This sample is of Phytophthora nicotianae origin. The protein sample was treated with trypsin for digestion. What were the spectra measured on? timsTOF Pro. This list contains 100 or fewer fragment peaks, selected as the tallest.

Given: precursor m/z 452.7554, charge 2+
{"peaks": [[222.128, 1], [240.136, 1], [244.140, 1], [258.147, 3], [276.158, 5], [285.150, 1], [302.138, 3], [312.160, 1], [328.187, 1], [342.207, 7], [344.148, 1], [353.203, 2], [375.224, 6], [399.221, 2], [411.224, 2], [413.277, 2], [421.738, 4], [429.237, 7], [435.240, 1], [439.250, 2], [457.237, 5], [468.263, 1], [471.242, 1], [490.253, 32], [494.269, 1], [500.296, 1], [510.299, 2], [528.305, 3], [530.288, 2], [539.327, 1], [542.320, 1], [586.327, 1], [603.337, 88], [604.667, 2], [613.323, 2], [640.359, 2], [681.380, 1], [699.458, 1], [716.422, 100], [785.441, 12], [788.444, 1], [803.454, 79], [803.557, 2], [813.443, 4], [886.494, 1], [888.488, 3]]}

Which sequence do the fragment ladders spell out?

The precursor's neutral mass is 903.496 Da, given m/z 452.7554 and charge 2+.

The y-ion series, read from the C-terminus, with a start of 19.018 (water plus a proton):
y2 276.158: +257.140 = a gap that could be E + K, or R + T
y3 375.224: +99.066 = V
y4 490.253: +115.029 = D
y5 603.337: +113.084 = L/I
y6 716.422: +113.085 = L/I
y7 803.454: +87.032 = S
From the last y ion to the intact peptide (MH+): 101.05 = T

So far the sequence reads TSLLDV[gap 257.140], with masses in place of the unread parts. L is written for L/I.

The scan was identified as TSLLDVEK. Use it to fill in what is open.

The gap of 257.140 is EK, calculated 257.138.
Its calculated mass is 903.491 Da, and the precursor gives 903.496.

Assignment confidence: very high
Annotation:
258.147 → y2-H2O
276.158 → y2
328.187 → internal LDV
344.148 → internal DVE
375.224 → y3
429.237 → internal SLLD
490.253 → y4
530.288 → b5
603.337 → y5
716.422 → y6
785.441 → y7-H2O
803.454 → y7